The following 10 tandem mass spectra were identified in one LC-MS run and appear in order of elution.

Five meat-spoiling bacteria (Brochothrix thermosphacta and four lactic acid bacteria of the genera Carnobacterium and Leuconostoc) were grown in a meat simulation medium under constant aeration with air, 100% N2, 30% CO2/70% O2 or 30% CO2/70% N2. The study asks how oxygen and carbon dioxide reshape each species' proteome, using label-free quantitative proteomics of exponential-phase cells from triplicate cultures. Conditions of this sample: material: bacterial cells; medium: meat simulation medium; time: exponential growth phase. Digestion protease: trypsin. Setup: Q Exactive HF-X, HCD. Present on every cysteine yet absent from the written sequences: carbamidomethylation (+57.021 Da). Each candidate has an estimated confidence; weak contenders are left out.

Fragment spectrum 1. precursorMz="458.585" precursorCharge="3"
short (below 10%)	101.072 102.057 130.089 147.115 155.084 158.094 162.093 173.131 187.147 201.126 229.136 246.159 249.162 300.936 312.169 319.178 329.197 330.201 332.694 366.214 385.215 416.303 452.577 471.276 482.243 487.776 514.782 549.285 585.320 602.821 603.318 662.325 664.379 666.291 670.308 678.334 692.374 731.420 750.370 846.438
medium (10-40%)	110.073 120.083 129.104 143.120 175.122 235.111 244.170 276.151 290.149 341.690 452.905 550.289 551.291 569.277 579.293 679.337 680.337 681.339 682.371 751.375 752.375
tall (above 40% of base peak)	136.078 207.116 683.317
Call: GRPMHLPNAQPR
Reliability: 90%
Explained intensity: 17%
Neutral mass: 1372.733 Da
Stretches of unproven order: G1-H5, A9-P11
Peak labels: Imm-Q = 101.07, Imm-H = 110.07, y(1)-NH3 = 158.09, y(1) = 175.12, b(5)++ = 290.15, y(6)++ = 341.69, precursor-H2O+++ = 452.58, precursor-NH3+++ = 452.91, y(4) = 471.28, b(5) = 579.29, y(5) = 585.32, a(6) = 664.38, y(6) = 682.37, b(6) = 692.37

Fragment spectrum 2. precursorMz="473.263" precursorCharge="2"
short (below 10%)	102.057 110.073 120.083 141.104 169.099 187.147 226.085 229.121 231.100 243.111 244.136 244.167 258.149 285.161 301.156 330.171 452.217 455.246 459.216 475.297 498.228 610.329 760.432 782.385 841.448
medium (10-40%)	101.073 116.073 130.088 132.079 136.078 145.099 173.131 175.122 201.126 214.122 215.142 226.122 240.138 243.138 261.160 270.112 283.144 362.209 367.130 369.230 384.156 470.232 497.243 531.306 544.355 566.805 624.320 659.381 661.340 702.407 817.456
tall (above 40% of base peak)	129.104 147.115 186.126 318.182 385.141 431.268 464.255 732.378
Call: QGTDIIGNK
Reliability: 99%
Explained intensity: 50%
Neutral mass: 944.511 Da
Stretches of unproven order: none
Peak labels: a(1) = 101.07, y(1)-H2O = 129.10, y(1)-NH3 = 130.09, y(1) = 147.12, y(2)-NH3 = 244.14, y(2) = 261.16, b(3)-NH3 = 270.11, internal-IGN = 285.16, y(3)-NH3 = 301.16, y(3) = 318.18, internal-TDI = 330.17, b(4)-H2O = 384.16, b(4)-NH3 = 385.14, y(4) = 431.27, precursor-H2O++ = 464.26, b(5)-H2O = 497.24, b(5)-NH3 = 498.23, y(5) = 544.36, b(6)-H2O = 610.33, y(6) = 659.38, y(7) = 760.43, b(8)-NH3 = 782.39, y(8) = 817.46

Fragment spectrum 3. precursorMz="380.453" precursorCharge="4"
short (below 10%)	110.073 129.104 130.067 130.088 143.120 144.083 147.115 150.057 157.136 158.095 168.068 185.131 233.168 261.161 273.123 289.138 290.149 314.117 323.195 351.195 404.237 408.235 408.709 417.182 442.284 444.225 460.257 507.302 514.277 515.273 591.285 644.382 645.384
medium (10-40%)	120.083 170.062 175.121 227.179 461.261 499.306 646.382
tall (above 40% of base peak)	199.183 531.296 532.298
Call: FKIDQADGHVFNK
Reliability: 90%
Explained intensity: 11%
Neutral mass: 1517.783 Da
Stretches of unproven order: F1-Q5, G8-H9
Peak labels: Imm-H = 110.07, Imm-F = 120.08, y(1)-H2O = 129.10, y(1)-NH3 = 130.09, y(1) = 147.12, y(2) = 261.16, y(6)++ = 351.20, y(3) = 408.24, y(7)++ = 408.71, y(8)++ = 444.23, y(4) = 507.30

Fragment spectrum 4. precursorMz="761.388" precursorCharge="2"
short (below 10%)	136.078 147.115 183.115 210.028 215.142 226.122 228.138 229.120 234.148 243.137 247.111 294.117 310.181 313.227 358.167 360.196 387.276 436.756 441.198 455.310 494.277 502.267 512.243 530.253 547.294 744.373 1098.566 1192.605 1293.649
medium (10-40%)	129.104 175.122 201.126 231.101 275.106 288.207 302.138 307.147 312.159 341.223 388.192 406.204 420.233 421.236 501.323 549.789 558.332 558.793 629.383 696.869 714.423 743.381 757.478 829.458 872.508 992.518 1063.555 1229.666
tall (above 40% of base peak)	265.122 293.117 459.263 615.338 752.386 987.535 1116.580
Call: EVTEAYDGVVPQSK
Reliability: 99%
Explained intensity: 33%
Neutral mass: 1520.761 Da
Stretches of unproven order: G8-V9, P11-Q12
Peak labels: y(1)-H2O = 129.10, Imm-Y = 136.08, y(1) = 147.12, a(2) = 201.13, b(2) = 229.12, y(2) = 234.15, internal-TEA = 302.14, b(3)-H2O = 312.16, y(4) = 459.26, b(5)-H2O = 512.24, b(5) = 530.25, y(5) = 558.33, y(13)++ = 696.87, y(7) = 714.42, precursor-H2O++ = 752.39, y(8) = 829.46, y(9) = 992.52, y(10) = 1063.56, y(11) = 1192.61, y(12) = 1293.65

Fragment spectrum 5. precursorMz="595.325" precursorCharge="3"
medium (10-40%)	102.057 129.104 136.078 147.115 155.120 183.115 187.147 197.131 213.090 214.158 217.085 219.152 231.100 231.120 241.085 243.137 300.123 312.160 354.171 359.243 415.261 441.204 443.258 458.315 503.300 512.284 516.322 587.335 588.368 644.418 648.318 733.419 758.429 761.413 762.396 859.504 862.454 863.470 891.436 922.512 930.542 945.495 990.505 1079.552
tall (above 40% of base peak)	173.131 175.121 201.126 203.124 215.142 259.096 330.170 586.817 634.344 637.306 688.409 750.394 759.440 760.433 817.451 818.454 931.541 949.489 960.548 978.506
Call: VRGDYGITYDKDILR
Reliability: 90%
Explained intensity: 11%
Neutral mass: 1782.953 Da
Stretches of unproven order: V1-G6, D12-L14
Peak labels: Imm-Y = 136.08, y(1) = 175.12, y(8)++ = 512.28, y(4) = 516.32, y(5) = 644.42, b(6) = 648.32, y(6) = 759.44, b(8) = 862.45, y(7) = 922.51
Probably co-isolated: EELETEVAIR (2+, m/z 594.82): b(2) = 259.10, y(3) = 359.24, y(4) = 458.32, y(6) = 688.41, y(7) = 817.45, y(8) = 930.54

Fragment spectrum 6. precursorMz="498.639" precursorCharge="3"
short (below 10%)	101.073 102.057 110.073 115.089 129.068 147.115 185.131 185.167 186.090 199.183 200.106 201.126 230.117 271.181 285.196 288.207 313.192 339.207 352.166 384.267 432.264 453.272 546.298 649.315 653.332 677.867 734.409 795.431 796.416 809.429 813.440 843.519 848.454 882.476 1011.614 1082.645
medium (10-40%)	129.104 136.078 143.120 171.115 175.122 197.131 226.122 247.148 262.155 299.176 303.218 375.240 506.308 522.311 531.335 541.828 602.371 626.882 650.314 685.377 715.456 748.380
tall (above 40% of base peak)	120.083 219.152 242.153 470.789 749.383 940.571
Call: AGIGIAAPQIAVEKR
Reliability: 99%
Explained intensity: 42%
Neutral mass: 1492.895 Da
Stretches of unproven order: A1-G2
Peak labels: a(2) = 101.07, Imm-E = 102.06, b(2) = 129.07, y(1) = 175.12, b(3) = 242.15, a(4) = 271.18, b(4) = 299.18, y(2) = 303.22, internal-QIA = 313.19, internal-PQI = 339.21, y(3) = 432.26, y(8)++ = 470.79, y(9)++ = 506.31, y(4) = 531.34, y(10)++ = 541.83, y(5) = 602.37, y(12)++ = 626.88, y(6) = 715.46, y(7) = 843.52, y(8) = 940.57, y(9) = 1011.61, y(10) = 1082.65

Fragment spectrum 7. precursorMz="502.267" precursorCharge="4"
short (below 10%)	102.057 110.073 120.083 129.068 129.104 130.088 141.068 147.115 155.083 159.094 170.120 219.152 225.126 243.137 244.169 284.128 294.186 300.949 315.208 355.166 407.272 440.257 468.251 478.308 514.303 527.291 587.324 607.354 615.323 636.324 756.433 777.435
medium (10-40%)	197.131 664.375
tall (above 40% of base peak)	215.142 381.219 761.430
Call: VSDTHFAATWLLHPDAPK
Reliability: 90%
Explained intensity: 10%
Neutral mass: 2005.039 Da
Stretches of unproven order: S2-L11, L12-H13, P14-D15
Peak labels: Imm-H = 110.07, Imm-F = 120.08, y(1)-H2O = 129.10, y(1)-NH3 = 130.09, y(1) = 147.12, Imm-W = 159.09, y(2) = 244.17, b(3)-H2O = 284.13, y(3) = 315.21, y(5) = 527.29, y(17)+++ = 636.32, y(7) = 777.44
Probably co-isolated: ELPGEAIFK (2+, m/z 502.28): b(2) = 243.14, y(2) = 294.19, y(3) = 407.27, y(4) = 478.31, y(5) = 607.35, y(6) = 664.38, y(7) = 761.43

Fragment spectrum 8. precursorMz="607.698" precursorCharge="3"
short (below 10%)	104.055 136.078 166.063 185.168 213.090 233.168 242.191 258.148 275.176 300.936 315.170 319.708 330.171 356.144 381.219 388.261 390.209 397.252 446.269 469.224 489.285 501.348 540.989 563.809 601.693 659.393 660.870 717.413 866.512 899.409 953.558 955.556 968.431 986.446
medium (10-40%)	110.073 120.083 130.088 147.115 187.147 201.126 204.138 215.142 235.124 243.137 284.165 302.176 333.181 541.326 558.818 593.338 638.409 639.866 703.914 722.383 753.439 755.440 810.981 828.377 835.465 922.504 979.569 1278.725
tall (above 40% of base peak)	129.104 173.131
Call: SLTIKPDISIDHLLQK
Reliability: 99%
Explained intensity: 60%
Neutral mass: 1820.072 Da
Stretches of unproven order: S1-L2, P6-D7
Peak labels: Imm-H = 110.07, y(1)-H2O = 129.10, y(1)-NH3 = 130.09, y(1) = 147.12, a(2) = 173.13, internal-LT-CO = 187.15, b(2) = 201.13, internal-PD = 213.09, internal-LT = 215.14, internal-IK = 242.19, y(2)-NH3 = 258.15, y(2) = 275.18, b(3)-H2O = 284.17, b(3) = 302.18, y(5)++ = 319.71, y(3) = 388.26, b(4)-H2O = 397.25, y(4) = 501.35, y(14)+++ = 540.99, y(14)+++ isotope = 541.33, precursor-H2O+++ = 601.69, y(5) = 638.41, y(11)++ = 639.87, b(12)++ = 660.87, y(12)++ = 703.91, b(13)++ = 717.41, y(6) = 753.44, b(7) = 755.44, y(14)++ = 810.98, y(8) = 953.56, b(9) = 955.56, y(11) = 1278.73
Probably co-isolated: MSHISTGGGASLEFIEGK (3+, m/z 607.64): y(2) = 204.14, y(3) = 333.18, b(3) = 356.14, y(4) = 446.27, y(5) = 593.34, y(6) = 722.38, b(9) = 828.38, y(7) = 835.47, y(8) = 922.50, b(11) = 986.45

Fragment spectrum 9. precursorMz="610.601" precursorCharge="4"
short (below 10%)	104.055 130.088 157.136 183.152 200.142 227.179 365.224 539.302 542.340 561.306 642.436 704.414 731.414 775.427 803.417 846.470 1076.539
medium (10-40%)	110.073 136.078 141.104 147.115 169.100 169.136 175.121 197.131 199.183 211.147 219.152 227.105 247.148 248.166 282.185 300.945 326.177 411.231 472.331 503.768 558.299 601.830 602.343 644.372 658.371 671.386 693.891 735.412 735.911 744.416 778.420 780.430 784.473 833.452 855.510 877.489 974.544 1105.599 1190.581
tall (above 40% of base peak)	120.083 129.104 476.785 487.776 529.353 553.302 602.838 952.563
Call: KQIAAMHPEVPLATPALLFYTK
Reliability: 99%
Explained intensity: 60%
Neutral mass: 2438.375 Da
Stretches of unproven order: K1-H7
Peak labels: Imm-M = 104.06, Imm-H = 110.07, Imm-F = 120.08, y(1)-H2O = 129.10, y(1)-NH3 = 130.09, Imm-Y = 136.08, internal-PA-CO = 141.10, y(1) = 147.12, internal-PA = 169.10, internal-VP-CO = 169.14, internal-PL-CO = 183.15, internal-VP = 197.13, internal-LL-CO = 199.18, internal-PL = 211.15, internal-PE = 227.11, internal-LL = 227.18, y(2) = 248.17, internal-PLA = 282.19, internal-PEV = 326.18, y(3) = 411.23, y(8)++ = 476.79, b(9)++ = 503.77, internal-PALLF = 542.34, b(10)++ = 553.30, y(4) = 558.30, b(11)++ = 601.83, b(12)++ = 658.37, y(5) = 671.39, b(13)++ = 693.89, b(20)+++ = 731.41, b(14)-H2O++ = 735.41, b(14)-H2O++ isotope = 735.91, b(14)++ = 744.42, b(7) = 780.43, y(6) = 784.47, y(7) = 855.51, b(8) = 877.49, y(8) = 952.56, b(10) = 1105.60
Probably co-isolated: KLLDYAEAGDNIGALLR (3+, m/z 611.34): y(1) = 175.12, y(4) = 472.33, y(5) = 529.35, y(6) = 642.44, b(7) = 833.45, b(10) = 1076.54, b(11) = 1190.58

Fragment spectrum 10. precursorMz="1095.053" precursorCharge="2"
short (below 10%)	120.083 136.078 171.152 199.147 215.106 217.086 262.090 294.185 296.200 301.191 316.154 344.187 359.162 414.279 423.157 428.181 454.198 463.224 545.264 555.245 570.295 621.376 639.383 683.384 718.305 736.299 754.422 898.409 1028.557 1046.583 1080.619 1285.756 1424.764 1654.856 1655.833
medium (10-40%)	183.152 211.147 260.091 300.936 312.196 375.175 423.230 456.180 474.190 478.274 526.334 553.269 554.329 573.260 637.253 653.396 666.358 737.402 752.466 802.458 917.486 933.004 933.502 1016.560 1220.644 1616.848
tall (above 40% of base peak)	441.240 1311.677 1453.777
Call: SGDVDVYPEFSGTVLETFVK
Reliability: 90%
Explained intensity: 26%
Neutral mass: 2188.091 Da
Stretches of unproven order: S1-D3, P8-F10, S11-K20
Peak labels: Imm-F = 120.08, Imm-Y = 136.08, b(3) = 260.09, internal-LET = 344.19, b(4) = 359.16, b(5)-H2O = 456.18, b(5) = 474.19, a(6) = 545.26, b(6)-H2O = 555.25, b(6) = 573.26, y(10) = 1080.62, y(13) = 1453.78, y(14) = 1616.85